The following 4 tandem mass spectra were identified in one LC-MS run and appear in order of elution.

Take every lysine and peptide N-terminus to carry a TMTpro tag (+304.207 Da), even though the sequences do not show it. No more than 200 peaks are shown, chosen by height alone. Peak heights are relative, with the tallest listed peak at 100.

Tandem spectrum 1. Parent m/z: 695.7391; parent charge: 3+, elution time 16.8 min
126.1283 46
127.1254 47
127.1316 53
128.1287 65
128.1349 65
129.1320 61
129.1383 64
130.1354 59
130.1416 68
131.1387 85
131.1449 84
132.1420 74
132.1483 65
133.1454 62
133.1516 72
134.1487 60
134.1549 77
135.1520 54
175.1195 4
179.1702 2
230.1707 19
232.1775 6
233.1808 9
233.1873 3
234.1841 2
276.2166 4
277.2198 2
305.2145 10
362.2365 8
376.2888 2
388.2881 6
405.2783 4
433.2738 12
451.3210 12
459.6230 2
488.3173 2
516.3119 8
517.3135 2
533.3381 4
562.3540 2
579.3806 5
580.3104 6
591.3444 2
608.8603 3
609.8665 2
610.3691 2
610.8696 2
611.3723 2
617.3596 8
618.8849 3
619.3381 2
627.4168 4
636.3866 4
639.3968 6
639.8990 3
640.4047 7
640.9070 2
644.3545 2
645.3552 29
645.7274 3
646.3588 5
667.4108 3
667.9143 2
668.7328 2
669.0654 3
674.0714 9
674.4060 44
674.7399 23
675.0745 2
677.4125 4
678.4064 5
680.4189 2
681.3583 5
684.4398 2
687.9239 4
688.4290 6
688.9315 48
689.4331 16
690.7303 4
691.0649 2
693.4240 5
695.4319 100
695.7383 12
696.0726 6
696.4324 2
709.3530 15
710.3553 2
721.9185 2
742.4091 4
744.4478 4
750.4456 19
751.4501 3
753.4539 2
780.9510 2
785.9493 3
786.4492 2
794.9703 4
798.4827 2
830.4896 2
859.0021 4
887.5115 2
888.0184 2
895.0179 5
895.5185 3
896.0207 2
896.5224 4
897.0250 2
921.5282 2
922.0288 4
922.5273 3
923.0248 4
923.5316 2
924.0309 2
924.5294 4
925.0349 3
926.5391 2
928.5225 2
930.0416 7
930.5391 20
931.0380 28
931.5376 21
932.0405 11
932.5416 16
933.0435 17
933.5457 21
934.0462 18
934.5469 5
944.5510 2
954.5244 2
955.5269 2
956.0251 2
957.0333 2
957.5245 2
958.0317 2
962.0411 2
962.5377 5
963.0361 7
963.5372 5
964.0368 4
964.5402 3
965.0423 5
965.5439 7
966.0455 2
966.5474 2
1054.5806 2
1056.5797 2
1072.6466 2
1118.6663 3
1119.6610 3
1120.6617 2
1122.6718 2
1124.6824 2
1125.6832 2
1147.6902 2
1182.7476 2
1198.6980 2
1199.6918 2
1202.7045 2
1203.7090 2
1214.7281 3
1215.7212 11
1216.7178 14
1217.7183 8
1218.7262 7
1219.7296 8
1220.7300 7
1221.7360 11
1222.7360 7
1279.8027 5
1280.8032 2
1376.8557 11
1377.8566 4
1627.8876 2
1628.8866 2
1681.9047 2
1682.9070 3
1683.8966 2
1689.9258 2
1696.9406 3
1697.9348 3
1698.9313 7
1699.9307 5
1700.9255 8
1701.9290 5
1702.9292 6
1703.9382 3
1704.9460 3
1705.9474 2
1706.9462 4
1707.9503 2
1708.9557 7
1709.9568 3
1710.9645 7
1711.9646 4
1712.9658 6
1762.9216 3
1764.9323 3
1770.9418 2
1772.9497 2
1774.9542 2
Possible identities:
* GAM[+15.9949]EPPKGNQK: 99%
Modified residues: oxidation on M3 | Protein: Myomesin-1 (Myom1, Q62234) | Residues: 1655-1665 | Taxon: Mus musculus
Fragment matches:
  131.14 reporter ion
  131.14 reporter ion
  134.15 reporter ion
  132.14 reporter ion
  133.15 reporter ion
  130.14 reporter ion
  128.13 reporter ion
  128.13 reporter ion
  132.15 reporter ion
  129.14 reporter ion
  133.15 reporter ion
  129.13 reporter ion
  134.15 reporter ion
  130.14 reporter ion
  135.15 reporter ion
  127.13 reporter ion
  688.93 y7^2+
  127.13 reporter ion
  126.13 reporter ion
  674.41 parent-64^3+
  645.36 b4-64
  674.74 parent-64^3+ iso1
  750.45 y4
  689.43 y7^2+ iso1
  709.35 b4
  695.74 parent^3+
  451.32 y1
  433.27 b2
  1376.86 y7
  305.21 whole tag
  362.24 b1
  516.31 b3-64
  640.40 y6^2+
  580.31 b3
  696.07 parent^3+ iso1
  646.36 b4-64 iso1
  579.38 y2
  681.36 a4
  693.42 y3
  1279.80 y6
  1706.95 y10-17
  742.41 b5-64
  1377.86 y7 iso1
  744.45 y8-18^2+
  405.28 a2
  627.42 int(PPK)
  751.45 y4 iso1
  675.07 parent-64^3+ iso2
  1707.95 y10-17 iso1
  798.48 int(PPKGN)
  680.42 y7-17^2+
  710.36 b4 iso1
  753.45 y8^2+
  562.35 y2-17
  1182.75 y5
  640.91 y6^2+ iso1
  1280.80 y6 iso1
  926.54 int(PPKGNQ)
  684.44 int(PPKG)
  517.31 b3-64 iso1

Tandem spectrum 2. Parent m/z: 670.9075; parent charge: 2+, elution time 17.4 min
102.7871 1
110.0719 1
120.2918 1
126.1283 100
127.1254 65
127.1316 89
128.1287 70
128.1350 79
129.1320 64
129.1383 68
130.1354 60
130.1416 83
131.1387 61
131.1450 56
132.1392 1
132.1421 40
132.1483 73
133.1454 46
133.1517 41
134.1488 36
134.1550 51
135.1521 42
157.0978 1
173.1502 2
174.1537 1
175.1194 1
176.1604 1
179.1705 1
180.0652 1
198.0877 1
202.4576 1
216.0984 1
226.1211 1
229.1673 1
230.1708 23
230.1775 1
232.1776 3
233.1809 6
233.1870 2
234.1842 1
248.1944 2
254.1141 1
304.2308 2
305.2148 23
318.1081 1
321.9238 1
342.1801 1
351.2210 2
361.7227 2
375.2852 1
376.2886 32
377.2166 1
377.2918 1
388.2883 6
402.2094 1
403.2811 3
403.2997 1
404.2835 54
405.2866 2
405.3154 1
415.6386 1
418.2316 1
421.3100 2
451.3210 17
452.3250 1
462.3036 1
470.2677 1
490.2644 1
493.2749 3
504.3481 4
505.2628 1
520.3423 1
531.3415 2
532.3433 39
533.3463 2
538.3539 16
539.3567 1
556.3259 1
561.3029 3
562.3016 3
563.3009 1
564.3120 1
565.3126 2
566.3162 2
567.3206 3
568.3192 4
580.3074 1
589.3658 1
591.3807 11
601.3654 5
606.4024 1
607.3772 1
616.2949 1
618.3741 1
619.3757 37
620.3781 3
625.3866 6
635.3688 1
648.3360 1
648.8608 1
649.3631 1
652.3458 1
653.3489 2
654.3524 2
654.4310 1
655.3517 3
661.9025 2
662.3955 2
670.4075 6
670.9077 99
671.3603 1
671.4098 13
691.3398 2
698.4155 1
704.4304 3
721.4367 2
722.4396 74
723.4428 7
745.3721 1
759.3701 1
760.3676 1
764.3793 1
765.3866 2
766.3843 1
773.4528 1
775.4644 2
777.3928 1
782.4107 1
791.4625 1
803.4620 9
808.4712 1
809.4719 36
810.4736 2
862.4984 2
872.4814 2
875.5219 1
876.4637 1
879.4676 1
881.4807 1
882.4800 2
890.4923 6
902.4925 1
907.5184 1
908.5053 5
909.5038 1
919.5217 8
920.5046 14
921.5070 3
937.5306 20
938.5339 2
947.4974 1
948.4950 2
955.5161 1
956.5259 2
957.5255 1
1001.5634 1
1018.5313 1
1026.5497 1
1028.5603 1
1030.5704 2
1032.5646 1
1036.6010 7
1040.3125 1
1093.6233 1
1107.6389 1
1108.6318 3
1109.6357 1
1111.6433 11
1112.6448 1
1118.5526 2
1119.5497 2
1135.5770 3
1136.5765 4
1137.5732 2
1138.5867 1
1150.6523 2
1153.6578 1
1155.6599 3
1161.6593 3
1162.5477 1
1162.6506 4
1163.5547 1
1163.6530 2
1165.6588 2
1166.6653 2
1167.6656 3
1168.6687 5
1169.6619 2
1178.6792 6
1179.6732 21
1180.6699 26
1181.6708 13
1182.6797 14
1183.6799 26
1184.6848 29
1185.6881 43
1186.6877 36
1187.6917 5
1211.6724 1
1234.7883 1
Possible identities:
* VQSPSSK: 99%
Modified residues: only the fixed ones
Fragment matches:
  126.13 reporter ion
  670.91 parent^2+
  127.13 reporter ion
  130.14 reporter ion
  128.14 reporter ion
  722.44 y4
  132.15 reporter ion
  128.13 reporter ion
  129.14 reporter ion
  127.13 reporter ion
  129.13 reporter ion
  131.14 reporter ion
  130.14 reporter ion
  131.15 reporter ion
  404.28 b1
  134.16 reporter ion
  133.15 reporter ion
  135.15 reporter ion
  133.15 reporter ion
  132.14 reporter ion
  532.34 b2
  619.38 b3
  134.15 reporter ion
  809.47 y5
  376.29 a1
  305.21 whole tag
  937.53 y6
  451.32 y1
  538.35 y2
  920.50 y6-17
  671.41 parent^2+ iso1
  591.38 a3
  803.46 b5
  919.52 y6-18
  723.44 y4 iso1
  890.49 b6
  625.39 y3
  601.37 b3-18
  504.35 a2
  704.43 y4-18
  620.38 b3 iso1
  921.51 y6-17 iso1
  810.47 y5 iso1
  405.29 b1 iso1
  862.50 a6
  938.53 y6 iso1
  775.46 a5
  662.40 parent-17^2+
  872.48 b6-18
  661.90 parent-18^2+
  533.35 b2 iso1
  361.72 y4^2+
  377.29 a1 iso1
  791.46 y5-18
  132.14 reporter ion
  520.34 y2-18
  452.33 y1 iso1
  539.36 y2 iso1
  607.38 y3-18
  698.42 b4-18
  198.09 int(QS-18)
  216.10 int(QS)

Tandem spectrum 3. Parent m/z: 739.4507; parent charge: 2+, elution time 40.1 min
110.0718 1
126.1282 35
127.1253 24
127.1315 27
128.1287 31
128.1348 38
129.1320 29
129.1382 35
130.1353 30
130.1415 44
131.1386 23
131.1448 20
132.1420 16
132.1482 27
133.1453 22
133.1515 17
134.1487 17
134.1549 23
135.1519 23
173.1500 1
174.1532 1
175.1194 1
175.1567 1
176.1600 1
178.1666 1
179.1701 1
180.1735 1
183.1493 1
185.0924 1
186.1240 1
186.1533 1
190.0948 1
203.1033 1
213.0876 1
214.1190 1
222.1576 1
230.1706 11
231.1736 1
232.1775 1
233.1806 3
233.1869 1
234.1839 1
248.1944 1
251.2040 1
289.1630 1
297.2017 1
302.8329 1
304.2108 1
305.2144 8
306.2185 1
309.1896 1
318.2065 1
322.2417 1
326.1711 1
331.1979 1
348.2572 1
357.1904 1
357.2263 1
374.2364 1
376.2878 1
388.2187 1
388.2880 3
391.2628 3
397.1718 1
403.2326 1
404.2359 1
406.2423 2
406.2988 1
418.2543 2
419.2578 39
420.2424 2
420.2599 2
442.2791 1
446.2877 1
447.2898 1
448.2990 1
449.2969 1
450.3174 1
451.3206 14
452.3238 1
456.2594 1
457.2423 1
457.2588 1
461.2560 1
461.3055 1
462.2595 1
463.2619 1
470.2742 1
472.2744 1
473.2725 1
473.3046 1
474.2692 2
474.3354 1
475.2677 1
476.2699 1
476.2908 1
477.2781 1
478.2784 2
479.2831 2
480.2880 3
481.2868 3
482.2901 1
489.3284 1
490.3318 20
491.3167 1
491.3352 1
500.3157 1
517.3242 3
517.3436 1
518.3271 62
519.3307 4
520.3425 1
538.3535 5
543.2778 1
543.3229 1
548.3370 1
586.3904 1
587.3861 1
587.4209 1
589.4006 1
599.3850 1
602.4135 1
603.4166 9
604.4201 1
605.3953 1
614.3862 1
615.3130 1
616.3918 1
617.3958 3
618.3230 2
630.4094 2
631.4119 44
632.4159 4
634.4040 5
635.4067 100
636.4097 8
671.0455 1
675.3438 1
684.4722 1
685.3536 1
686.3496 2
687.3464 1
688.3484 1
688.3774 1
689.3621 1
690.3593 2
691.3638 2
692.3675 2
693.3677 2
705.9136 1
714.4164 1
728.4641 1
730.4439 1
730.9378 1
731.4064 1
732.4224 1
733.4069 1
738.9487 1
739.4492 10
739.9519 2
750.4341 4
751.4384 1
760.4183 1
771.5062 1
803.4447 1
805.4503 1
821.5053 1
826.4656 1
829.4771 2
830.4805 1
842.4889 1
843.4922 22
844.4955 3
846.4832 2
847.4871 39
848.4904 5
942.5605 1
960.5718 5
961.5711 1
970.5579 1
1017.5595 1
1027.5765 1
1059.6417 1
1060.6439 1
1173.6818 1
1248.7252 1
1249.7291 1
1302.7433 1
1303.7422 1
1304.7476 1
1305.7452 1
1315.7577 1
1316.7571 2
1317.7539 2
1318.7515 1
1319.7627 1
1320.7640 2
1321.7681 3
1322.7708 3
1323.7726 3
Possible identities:
* NVIPDPSK: 99%
Modified residues: only the fixed ones | Protein: N(4)-(beta-N-acetylglucosaminyl)-L-asparaginase (Aga, Q64191) | Residues: 170-177 | Taxon: Mus musculus
Fragment matches:
  635.41 y3
  518.33 b2
  130.14 reporter ion
  631.41 b3
  847.49 y5
  419.26 b1
  128.13 reporter ion
  126.13 reporter ion
  129.14 reporter ion
  128.13 reporter ion
  130.14 reporter ion
  129.13 reporter ion
  127.13 reporter ion
  132.15 reporter ion
  127.13 reporter ion
  134.15 reporter ion
  131.14 reporter ion
  135.15 reporter ion
  133.15 reporter ion
  843.49 b5
  131.14 reporter ion
  490.33 a2
  133.15 reporter ion
  134.15 reporter ion
  132.14 reporter ion
  451.32 y1
  739.45 parent^2+
  603.42 a3
  636.41 y3 iso1
  305.21 whole tag
  848.49 y5 iso1
  538.35 y2
  960.57 y6
  632.42 b3 iso1
  750.43 y4
  519.33 b2 iso1
  617.40 y3-18
  391.26 a1
  844.50 b5 iso1
  739.95 parent^2+ iso1
  829.48 y5-18
  420.26 b1 iso1
  491.34 a2 iso1
  213.09 int(PD)
  614.39 b3-17
  826.47 b5-17
  1059.64 y7
  732.42 y4-18
  604.42 a3 iso1
  452.32 y1 iso1
  730.44 parent-18^2+
  961.57 y6 iso1
  728.46 b4
  520.34 y2-18
  185.09 int(PS)
  751.44 y4 iso1
  397.17 int(PDPS)
  1027.58 b7
  733.41 y4-17
  306.22 whole tag iso1
  1060.64 y7 iso1
  500.32 b2-18
  830.48 y5-18 iso1
  942.56 y6-18
  326.17 int(IPD)
  472.27 y6-17^2+

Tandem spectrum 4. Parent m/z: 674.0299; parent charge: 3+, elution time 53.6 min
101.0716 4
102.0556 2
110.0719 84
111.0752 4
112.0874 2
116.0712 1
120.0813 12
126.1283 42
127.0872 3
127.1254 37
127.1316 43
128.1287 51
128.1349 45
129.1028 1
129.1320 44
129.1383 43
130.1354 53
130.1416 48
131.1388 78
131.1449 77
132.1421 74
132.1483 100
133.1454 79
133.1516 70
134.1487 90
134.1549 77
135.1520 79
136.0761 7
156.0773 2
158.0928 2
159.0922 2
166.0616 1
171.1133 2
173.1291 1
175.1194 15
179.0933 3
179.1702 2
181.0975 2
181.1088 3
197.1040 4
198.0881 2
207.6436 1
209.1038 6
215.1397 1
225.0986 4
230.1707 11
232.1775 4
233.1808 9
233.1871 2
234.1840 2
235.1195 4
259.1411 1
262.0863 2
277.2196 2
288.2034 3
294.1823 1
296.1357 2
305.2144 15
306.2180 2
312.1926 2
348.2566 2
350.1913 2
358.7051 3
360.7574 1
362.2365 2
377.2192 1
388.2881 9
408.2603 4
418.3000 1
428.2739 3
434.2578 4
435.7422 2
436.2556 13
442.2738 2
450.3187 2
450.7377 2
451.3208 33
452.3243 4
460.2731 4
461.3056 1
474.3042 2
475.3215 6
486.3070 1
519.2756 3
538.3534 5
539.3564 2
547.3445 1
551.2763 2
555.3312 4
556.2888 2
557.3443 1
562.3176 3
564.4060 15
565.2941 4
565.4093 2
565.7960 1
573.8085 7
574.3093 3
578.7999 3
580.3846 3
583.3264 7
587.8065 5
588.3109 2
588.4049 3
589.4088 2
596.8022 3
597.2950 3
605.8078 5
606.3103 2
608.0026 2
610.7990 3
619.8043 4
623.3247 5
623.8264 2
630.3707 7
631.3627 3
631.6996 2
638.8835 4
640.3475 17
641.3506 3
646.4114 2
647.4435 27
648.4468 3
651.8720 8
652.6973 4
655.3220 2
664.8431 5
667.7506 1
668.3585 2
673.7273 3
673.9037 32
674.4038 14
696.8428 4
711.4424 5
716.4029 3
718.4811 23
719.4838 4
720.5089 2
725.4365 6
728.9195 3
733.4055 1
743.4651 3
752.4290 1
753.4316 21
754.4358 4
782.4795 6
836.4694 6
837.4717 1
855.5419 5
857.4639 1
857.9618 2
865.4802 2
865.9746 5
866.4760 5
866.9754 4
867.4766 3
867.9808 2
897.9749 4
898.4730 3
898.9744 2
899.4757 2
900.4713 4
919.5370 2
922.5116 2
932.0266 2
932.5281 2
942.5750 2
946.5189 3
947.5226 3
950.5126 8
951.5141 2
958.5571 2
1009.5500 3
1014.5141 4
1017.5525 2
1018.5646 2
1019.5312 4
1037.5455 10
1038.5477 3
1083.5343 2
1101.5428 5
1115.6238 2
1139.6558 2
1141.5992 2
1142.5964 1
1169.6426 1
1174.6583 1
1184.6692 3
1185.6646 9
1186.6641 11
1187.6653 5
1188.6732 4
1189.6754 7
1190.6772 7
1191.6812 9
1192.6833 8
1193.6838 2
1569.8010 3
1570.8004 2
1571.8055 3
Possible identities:
* MFGLM[+15.9949]NSHAM[+15.9949]LK: 99%
Modified residues: oxidation on M5 and oxidation on M10 | Protein: Basement membrane-specific heparan sulfate proteoglycan core protein (Hspg2, Q05793) | Residues: 2481-2492 | Taxon: Mus musculus
Fragment matches:
  132.15 reporter ion
  134.15 reporter ion
  110.07 imm H
  133.15 reporter ion
  135.15 reporter ion
  131.14 reporter ion
  134.15 reporter ion
  131.14 reporter ion
  132.14 reporter ion
  133.15 reporter ion
  130.14 reporter ion
  128.13 reporter ion
  130.14 reporter ion
  128.13 reporter ion
  129.13 reporter ion
  129.14 reporter ion
  127.13 reporter ion
  126.13 reporter ion
  127.13 reporter ion
  451.32 y1
  647.44 y3-64
  718.48 y4-64
  753.43 b4
  640.35 b3
  564.41 y2
  305.21 whole tag
  436.26 b1
  120.08 imm F
  1037.55 b7-64
  950.51 b6-64
  583.33 b2
  725.44 a4
  836.47 b5-64
  782.48 y4
  711.44 y3
  855.54 y5-64
  1101.54 b7
  719.48 y4-64 iso1
  460.27 y5^2+
  111.08 imm H iso1
  408.26 a1
  900.47 b5
  754.44 b4 iso1
  555.33 a2
  452.32 y1 iso1
  619.80 b8^2+
  1014.51 b6
  652.70 parent-64^3+
  648.45 y3-64 iso1
  428.27 y5-64^2+
  610.80 b8-18^2+
  641.35 b3 iso1
  1038.55 b7-64 iso1
  1083.53 b7-18
  565.41 y2 iso1
  942.58 y6-64
  951.51 b6-64 iso1
  919.54 y5
  296.14 int(SHA)
  306.22 whole tag iso1
  655.32 b9^2+
  668.36 parent-17^3+
  837.47 b5-64 iso1

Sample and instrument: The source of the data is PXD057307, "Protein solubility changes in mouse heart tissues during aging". The sample comes from Mus musculus. The study examines how protein solubility changes in mouse heart tissue with aging, profiling soluble and insoluble protein fractions. Samples from different ages were labeled with 18-plex TMT, pooled and fractionated, so each run holds all conditions. Experimental condition: material: heart tissue; fraction: 40. The sample was digested using trypsin. The instrument in this experiment was Q Exactive HF; ions were fragmented by HCD.